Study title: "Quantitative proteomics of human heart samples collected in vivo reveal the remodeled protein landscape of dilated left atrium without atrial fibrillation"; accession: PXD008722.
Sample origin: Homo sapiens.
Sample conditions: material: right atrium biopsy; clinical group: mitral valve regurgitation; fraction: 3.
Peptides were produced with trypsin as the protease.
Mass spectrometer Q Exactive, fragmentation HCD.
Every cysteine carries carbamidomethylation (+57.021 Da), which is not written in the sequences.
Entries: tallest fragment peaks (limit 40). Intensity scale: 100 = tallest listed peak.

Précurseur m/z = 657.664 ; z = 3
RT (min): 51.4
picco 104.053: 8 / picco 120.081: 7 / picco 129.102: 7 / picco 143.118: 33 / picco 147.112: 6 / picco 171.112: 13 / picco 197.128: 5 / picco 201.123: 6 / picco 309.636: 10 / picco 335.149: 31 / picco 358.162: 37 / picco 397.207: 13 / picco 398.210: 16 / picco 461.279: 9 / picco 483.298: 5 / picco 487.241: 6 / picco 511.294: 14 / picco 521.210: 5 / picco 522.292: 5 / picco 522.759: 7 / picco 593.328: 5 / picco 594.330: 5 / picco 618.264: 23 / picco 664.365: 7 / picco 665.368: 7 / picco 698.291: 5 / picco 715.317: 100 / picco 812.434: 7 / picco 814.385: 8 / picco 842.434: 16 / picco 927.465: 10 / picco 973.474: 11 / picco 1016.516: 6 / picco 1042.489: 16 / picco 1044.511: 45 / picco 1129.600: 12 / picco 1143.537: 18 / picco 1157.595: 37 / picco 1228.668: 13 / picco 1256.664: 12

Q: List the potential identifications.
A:
1) ENIRTEVMALVPPADCR, high

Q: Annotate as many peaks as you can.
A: 104.053 [imm. M]; 197.128 [int VP]; 309.636 [y5++]; 335.149 [y2]; 358.162 [y6++]; 487.241 [b8++]; 521.210 [y4]; 522.759 [b9++]; 618.264 [y5]; 698.291 [y6-NH3]; 715.317 [y6]; 814.385 [y7]; 842.434 [b7]; 927.465 [y8]; 973.474 [b8]; 1016.516 [a9]; 1044.511 [b9]; 1129.600 [a10]; 1157.595 [b10]; 1228.668 [a11]; 1256.664 [b11]

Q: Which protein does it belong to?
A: Guanidinoacetate N-methyltransferase (GAMT, Q14353), residues 205 to 221.

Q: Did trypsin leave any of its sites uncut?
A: After R4; 1 in total.

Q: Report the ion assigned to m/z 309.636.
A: m/z 309.636: y5++, the last 5 residues (PADCR), charge 2+.